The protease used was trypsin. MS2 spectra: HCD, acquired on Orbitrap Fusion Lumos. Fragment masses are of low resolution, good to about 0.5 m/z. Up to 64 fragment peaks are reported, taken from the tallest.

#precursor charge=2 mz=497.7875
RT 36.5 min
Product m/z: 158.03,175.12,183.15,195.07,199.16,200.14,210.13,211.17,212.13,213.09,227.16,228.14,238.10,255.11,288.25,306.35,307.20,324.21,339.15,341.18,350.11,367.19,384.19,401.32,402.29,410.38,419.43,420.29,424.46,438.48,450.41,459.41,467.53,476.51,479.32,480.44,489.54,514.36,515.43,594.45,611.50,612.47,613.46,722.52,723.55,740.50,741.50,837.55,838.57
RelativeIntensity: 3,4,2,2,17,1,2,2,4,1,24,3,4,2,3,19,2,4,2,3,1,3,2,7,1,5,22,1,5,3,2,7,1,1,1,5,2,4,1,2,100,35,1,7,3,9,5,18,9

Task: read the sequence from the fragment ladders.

At charge 2+, a precursor m/z of 497.7875 gives a neutral mass of 993.560 Da.

y ions read from the C-terminal end; the starting point is water plus a proton (19.018):
y1 175.12: +156.10 = R
y2 288.25: +113.13 = L/I
y3 401.32: +113.07 = L/I
y4 514.36: +113.04 = L/I
y5 611.50: +97.14 = P
y6 740.50: +129.00 = E
y7 837.55: +97.05 = P
Step from the last y ion to MH+: 157.02 = residues left unassigned

Putting the steps together: (157.02 Da)PEPLLLR. This is not a full sequence. L = Leu or Ile.

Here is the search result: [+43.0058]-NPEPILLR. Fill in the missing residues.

The gap of 157.02 is [+43.0058]-N, calculated 157.049.
Calculated mass 993.561 Da; observed 993.560 Da.

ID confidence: 0.85
Matched peaks: 175.12 y_1, 227.16 a_2, 238.10 b_2-NH3, 288.25 y_2, 306.35 y_5(2+), 367.19 b_3-NH3, 401.32 y_3, 402.29 y_3+i, 419.43 y_7(2+), 514.36 y_4, 515.43 y_4+i, 611.50 y_5, 612.47 y_5+i, 722.52 y_6-H2O, 740.50 y_6, 741.50 y_6+i, 837.55 y_7, 838.57 y_7+i